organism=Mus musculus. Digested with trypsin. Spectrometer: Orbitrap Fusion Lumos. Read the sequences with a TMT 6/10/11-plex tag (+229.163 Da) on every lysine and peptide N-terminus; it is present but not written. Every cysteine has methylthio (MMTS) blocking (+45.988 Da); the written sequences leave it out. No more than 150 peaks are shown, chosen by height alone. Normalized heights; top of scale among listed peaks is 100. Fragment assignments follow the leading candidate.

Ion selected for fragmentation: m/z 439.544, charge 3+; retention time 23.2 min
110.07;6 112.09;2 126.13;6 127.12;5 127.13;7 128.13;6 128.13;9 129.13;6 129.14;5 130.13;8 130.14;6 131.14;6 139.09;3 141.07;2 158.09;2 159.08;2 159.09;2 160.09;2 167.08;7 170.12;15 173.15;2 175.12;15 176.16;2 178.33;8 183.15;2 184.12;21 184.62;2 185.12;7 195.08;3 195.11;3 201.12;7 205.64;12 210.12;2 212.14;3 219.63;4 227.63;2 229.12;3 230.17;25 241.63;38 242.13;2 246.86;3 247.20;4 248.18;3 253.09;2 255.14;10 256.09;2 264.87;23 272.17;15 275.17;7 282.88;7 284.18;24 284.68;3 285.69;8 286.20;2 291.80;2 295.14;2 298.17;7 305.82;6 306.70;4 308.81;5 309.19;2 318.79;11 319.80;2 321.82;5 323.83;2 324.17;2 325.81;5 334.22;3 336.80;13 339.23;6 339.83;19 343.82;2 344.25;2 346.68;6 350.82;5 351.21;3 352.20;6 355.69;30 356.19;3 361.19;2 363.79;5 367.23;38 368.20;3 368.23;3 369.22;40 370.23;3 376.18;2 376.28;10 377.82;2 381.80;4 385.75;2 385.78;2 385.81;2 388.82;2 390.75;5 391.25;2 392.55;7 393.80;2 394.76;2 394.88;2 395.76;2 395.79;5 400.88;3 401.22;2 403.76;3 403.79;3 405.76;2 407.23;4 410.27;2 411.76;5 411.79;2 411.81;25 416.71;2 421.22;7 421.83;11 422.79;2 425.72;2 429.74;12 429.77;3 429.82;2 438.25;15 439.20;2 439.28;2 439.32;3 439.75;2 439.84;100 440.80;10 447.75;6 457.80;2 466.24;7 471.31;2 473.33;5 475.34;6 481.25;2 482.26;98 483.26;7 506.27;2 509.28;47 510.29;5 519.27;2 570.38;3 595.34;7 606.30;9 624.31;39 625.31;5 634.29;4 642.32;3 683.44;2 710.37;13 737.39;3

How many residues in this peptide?
A total of 9 residues.

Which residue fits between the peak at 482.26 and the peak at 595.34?
A difference of 113.08 is observed; it matches leucine or isoleucine (L/I), residue mass 113.08.

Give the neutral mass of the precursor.
The value is 1315.610 Da, the product of (m/z − 1.00728) and 3.

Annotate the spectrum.
y1: 175.12
y2: 272.17
y3: 369.22
y3++: 185.12
b1: 367.23
b1++: 184.12
b2: 482.26
b2++: 241.63
b3: 595.34
b3++: 298.17
b4: 710.37
b4++: 355.69
y1-NH3: 158.09
y2-NH3: 255.14
y3-H2O: 351.21
y3-NH3: 352.20
y4-H3PO4++: 219.63
y5-H3PO4: 509.28
y6-H3PO4: 624.31
y7-H3PO4: 737.39
b4-H2O++: 346.68
b6-H3PO4++: 425.72
a1: 339.23
int(PP): 195.11
int(DL-CO): 201.12
int(DL): 229.12
Imm-H: 110.07
Imm-R-NH3: 112.09
tag ion: 230.17
tag reporter: 126.13
tag reporter: 127.12
tag reporter: 127.13
tag reporter: 128.13
tag reporter: 128.13
tag reporter: 129.13
tag reporter: 129.14
tag reporter: 130.13
tag reporter: 130.14
tag reporter: 131.14
b1++ isotope: 184.62
b2++ isotope: 242.13
b4++ isotope: 356.19
b1 isotope: 368.23
y3 isotope: 370.23
b2 isotope: 483.26
y5-H3PO4 isotope: 510.29
y6-H3PO4 isotope: 625.31

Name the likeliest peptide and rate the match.
HDLDAS[+79.9663]PPR (very high)

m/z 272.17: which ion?
The ion y2 gives the peak at m/z 272.17; it corresponds to the last 2 residues (PR), charge 1+.

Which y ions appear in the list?
y1, y2 and y3.